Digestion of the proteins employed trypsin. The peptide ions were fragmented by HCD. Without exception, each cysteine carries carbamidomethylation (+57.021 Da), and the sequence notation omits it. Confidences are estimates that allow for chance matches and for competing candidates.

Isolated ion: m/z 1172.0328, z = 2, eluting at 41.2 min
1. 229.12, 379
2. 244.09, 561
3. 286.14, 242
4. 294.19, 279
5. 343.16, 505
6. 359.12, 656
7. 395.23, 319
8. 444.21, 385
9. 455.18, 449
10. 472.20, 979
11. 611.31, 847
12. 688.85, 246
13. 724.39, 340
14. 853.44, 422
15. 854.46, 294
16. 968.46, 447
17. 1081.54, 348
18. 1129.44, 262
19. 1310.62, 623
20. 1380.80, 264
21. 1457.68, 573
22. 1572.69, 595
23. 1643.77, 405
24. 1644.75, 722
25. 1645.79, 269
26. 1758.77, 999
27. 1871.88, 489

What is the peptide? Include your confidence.
1) IDNELDADFNDLDELSETFK (very strong, 99%)

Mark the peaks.
229.12,b2
244.09,int NE
294.19,y2
343.16,b3
359.12,int DNE
395.23,y3
455.18,b4-NH3
472.20,b4
611.31,y5
724.39,y6
853.44,y7
968.46,y8
1081.54,y9
1310.62,y11
1457.68,y12
1572.69,y13
1643.77,y14
1758.77,y15
1871.88,y16

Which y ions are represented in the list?
y2, y3, y5, y6, y7, y8, y9, y11, y12, y13, y14, y15 and y16.